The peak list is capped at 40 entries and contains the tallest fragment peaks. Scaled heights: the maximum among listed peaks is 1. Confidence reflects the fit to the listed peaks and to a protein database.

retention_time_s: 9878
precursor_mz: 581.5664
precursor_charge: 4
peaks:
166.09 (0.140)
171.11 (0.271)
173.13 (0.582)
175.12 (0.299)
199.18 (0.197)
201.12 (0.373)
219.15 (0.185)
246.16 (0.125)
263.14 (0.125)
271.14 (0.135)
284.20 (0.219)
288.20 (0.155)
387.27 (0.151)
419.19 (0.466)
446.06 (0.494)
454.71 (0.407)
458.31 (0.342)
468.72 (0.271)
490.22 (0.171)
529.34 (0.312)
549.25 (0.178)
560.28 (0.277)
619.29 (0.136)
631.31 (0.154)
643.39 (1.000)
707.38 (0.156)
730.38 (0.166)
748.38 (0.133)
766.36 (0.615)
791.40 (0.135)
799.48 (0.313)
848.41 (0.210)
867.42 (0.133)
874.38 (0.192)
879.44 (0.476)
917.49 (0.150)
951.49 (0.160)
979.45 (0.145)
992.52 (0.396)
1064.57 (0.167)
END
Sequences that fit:
1. SLVQEGHSLITSGSQGVNAAVIR, high
Backbone bonds with an ion: 11 of 22
Observed mass: 2322.236 Da
Matched peaks:
173.13	a2
175.12	y1
201.12	b2
271.14	internal GVN
284.20	internal AVI
288.20	y2
387.27	y3
458.31	y4
529.34	y5
643.39	y6
791.40	b16(2+)
799.48	y8
951.49	b9
1064.57	b10

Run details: The digestion used trypsin. Instrument: Q Exactive (fragmentation by HCD).